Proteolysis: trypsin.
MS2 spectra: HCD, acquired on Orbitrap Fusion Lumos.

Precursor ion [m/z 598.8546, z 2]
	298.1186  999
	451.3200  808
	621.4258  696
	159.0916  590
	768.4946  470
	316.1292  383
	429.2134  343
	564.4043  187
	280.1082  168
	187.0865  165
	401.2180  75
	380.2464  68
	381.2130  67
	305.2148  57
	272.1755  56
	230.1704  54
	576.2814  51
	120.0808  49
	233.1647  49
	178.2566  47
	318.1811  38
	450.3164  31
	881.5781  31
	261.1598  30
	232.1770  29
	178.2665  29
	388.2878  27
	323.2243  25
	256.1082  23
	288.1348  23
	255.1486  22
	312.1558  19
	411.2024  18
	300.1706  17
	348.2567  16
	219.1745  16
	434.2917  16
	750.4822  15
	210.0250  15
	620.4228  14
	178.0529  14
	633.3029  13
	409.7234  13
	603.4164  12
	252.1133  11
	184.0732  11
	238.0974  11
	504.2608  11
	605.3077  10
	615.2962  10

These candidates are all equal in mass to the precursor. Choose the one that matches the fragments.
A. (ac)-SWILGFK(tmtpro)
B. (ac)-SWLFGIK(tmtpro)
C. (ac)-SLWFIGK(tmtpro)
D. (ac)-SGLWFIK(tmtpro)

Option: B; peptide: (ac)-SWLFGIK(tmtpro). Matched b and y fragment ions: 5 for A, 9 for B, 5 for C and 3 for D.

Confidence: near certain, 99%
Peak identities: y(1) = 451.3200; y(2) = 564.4043; y(3) = 621.4258; y(4) = 768.4946; y(5) = 881.5781; b(2) = 316.1292; b(3) = 429.2134; b(4) = 576.2814; b(5) = 633.3029; y(1)-17 = 434.2917; y(3)-18 = 603.4164; y(4)-18 = 750.4822; b(2)-18 = 298.1186; b(3)-18 = 411.2024; b(5)-18 = 615.2962; a(2) = 288.1348; a(3) = 401.2180; a(5) = 605.3077; int(LF-28) = 233.1647; int(LF) = 261.1598; int(WL-28) = 272.1755; int(WL) = 300.1706; int(LFG) = 318.1811; int(WLFG) = 504.2608; Imm-F = 120.0808; Imm-W = 159.0916; whole tag = 305.2148